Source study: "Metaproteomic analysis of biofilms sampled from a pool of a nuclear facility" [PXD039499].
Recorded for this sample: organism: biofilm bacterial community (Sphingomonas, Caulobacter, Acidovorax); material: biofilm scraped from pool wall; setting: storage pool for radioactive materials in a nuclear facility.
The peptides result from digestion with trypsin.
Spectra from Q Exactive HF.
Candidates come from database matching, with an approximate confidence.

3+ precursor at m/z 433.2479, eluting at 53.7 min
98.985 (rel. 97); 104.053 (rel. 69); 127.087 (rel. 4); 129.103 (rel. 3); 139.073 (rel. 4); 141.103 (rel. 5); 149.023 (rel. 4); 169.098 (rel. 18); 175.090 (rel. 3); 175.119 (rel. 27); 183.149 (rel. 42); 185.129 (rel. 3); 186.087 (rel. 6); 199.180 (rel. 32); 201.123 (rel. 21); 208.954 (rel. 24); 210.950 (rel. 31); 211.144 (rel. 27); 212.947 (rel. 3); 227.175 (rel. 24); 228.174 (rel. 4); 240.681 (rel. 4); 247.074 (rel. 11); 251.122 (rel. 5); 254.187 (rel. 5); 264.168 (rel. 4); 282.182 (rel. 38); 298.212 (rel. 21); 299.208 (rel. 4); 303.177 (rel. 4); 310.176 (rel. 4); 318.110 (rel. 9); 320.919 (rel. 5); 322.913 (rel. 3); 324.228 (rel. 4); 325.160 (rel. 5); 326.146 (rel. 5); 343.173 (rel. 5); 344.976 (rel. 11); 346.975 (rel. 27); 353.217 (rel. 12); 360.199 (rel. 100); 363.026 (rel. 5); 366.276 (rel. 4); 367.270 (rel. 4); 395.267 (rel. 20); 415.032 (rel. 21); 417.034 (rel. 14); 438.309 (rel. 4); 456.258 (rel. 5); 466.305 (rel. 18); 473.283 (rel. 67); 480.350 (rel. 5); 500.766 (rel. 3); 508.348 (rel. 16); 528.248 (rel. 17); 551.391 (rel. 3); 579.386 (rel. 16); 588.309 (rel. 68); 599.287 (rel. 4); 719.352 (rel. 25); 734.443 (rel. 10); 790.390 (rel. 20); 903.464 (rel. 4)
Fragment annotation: y1 +R at 175.119, y2 +Q at 303.177, y3 +G at 360.199, y4 +I at 473.283, y5 +D at 588.309, y6 +M at 719.352, y7 +A at 790.390, y8 +I at 903.464, y9^2 +P at 500.766, b2 +LI at 227.175, b3 +A at 298.212, b4 +P at 395.267, b5 +I at 508.348, b6 +A at 579.386, y3-NH3 at 343.173, y4-NH3 at 456.258, a2 at 199.180, a4 at 367.270, a6 at 551.391, internal AP-CO at 141.103, internal AP at 169.098, internal PI-CO at 183.149, internal IA at 185.129, internal GQ at 186.087, internal PI at 211.144, internal MD at 247.074, internal IAP at 282.182, internal AMD at 318.110, internal APIA at 353.217, internal PIAMD at 528.248, Imm-M at 104.053
Peptide candidates:
- LIAPIAMDIGQR: very high, 99%
Chemical formula: C57H100N16O16S; Monoisotopic mass: 1296.7224 Da; Error: -0.4 ppm; Precursor neutral mass: 1296.722 Da